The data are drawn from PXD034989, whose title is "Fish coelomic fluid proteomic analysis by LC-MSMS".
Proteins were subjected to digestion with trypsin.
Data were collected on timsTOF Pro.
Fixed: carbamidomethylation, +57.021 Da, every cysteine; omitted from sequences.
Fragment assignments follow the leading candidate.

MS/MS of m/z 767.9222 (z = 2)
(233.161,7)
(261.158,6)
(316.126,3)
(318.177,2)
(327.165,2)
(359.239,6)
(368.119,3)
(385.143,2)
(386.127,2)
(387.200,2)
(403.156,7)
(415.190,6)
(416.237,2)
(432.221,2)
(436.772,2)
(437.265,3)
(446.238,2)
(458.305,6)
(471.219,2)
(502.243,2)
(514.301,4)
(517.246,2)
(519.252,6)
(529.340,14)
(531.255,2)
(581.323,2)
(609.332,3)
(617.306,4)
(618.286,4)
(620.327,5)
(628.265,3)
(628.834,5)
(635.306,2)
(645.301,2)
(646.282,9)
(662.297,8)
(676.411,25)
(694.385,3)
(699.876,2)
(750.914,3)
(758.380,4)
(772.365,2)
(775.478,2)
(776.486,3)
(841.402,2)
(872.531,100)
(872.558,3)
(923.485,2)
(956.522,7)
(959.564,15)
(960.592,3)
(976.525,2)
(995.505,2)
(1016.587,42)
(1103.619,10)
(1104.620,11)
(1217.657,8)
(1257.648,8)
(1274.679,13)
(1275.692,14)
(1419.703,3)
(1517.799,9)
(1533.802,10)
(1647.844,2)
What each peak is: 359.239 y3 | 458.305 y4 | 529.340 y5 | 676.411 y6 | 775.478 y7 | 872.531 y8 | 436.772 y8++ | 959.564 y9 | 1016.587 y10 | 1103.619 y11 | 1217.657 y12 | 609.332 y12++ | 1274.679 y13 | 694.385 y14++ | 261.158 b2 | 318.177 b3 | 432.221 b4 | 519.252 b5 | 1257.648 y13-NH3 | 628.834 y13-H2O++ | 415.190 b4-NH3 | 645.301 b7-H2O | 646.282 b7-NH3 | 233.161 a2 | 316.126 int GNSG | 514.301 int PVFAV | 1104.620 y11 iso1 | 1275.692 y13 iso1
Ranked matches:
1. FLGNSGSPVFAVIAR | 99%
Modifications: none; Error: -0.3 ppm; Explained intensity: 74%; Cleavages seen: 12 of 14; Order not fixed by the main ion series: I13-R15